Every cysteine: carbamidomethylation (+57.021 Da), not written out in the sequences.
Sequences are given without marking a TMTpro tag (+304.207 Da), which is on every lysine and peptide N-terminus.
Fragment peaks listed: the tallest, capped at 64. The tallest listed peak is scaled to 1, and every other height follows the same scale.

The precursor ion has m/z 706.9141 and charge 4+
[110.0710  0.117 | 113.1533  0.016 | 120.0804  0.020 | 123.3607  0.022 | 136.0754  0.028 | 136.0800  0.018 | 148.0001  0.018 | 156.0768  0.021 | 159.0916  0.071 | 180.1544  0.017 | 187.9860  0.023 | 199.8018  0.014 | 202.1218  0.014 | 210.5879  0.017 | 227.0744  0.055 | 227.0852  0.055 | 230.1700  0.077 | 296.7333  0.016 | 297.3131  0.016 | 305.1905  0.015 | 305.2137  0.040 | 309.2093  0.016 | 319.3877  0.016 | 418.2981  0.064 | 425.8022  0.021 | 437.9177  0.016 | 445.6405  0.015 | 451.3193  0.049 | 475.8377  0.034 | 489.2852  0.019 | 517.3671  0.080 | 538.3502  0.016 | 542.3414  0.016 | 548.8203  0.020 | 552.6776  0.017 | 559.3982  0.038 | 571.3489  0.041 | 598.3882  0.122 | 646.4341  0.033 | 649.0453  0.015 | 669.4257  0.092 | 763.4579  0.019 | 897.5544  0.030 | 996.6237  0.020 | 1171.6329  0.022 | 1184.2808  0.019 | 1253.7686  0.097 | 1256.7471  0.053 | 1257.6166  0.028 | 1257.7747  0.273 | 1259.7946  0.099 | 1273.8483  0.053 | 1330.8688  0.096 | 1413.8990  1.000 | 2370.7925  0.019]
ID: IKVPVQGHWGTQDTAFK 0.99
Modifications: only the fixed ones; Elemental formula: C112[13C]21H209N27[15N]6O33; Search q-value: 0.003; Observed mass: 2823.627 Da; Residues the ladder does not order: V3-Q6, H8-W9, G10-T14
Peak annotations:
[110.0710  0.117 [imm H] | 113.1533  0.016 [unknown] | 120.0804  0.020 [imm F] | 123.3607  0.022 [unknown] | 136.0754  0.028 [unknown] | 136.0800  0.018 [unknown] | 148.0001  0.018 [unknown] | 156.0768  0.021 [unknown] | 159.0916  0.071 [imm W] | 180.1544  0.017 [unknown] | 187.9860  0.023 [unknown] | 199.8018  0.014 [unknown] | 202.1218  0.014 [unknown] | 210.5879  0.017 [unknown] | 227.0744  0.055 [unknown] | 227.0852  0.055 [unknown] | 230.1700  0.077 [unknown] | 296.7333  0.016 [unknown] | 297.3131  0.016 [unknown] | 305.1905  0.015 [unknown] | 305.2137  0.040 [cleaved tag] | 309.2093  0.016 [unknown] | 319.3877  0.016 [unknown] | 418.2981  0.064 [b1] | 425.8022  0.021 [b2(2+)] | 437.9177  0.016 [unknown] | 445.6405  0.015 [unknown] | 451.3193  0.049 [y1] | 475.8377  0.034 [unknown] | 489.2852  0.019 [unknown] | 517.3671  0.080 [unknown] | 538.3502  0.016 [unknown] | 542.3414  0.016 [unknown] | 548.8203  0.020 [unknown] | 552.6776  0.017 [unknown] | 559.3982  0.038 [unknown] | 571.3489  0.041 [unknown] | 598.3882  0.122 [y2] | 646.4341  0.033 [unknown] | 649.0453  0.015 [unknown] | 669.4257  0.092 [y3] | 763.4579  0.019 [unknown] | 897.5544  0.030 [unknown] | 996.6237  0.020 [unknown] | 1171.6329  0.022 [y8] | 1184.2808  0.019 [unknown] | 1253.7686  0.097 [unknown] | 1256.7471  0.053 [unknown] | 1257.6166  0.028 [unknown] | 1257.7747  0.273 [unknown] | 1259.7946  0.099 [unknown] | 1273.8483  0.053 [b6] | 1330.8688  0.096 [b7] | 1413.8990  1.000 [unknown] | 2370.7925  0.019 [unknown]]

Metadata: Cleaved with trypsin. The instrument used was Orbitrap Exploris 480. These are deconvoluted peaks, so an ion of higher charge, the precursor included, can appear at its 1+ m/z.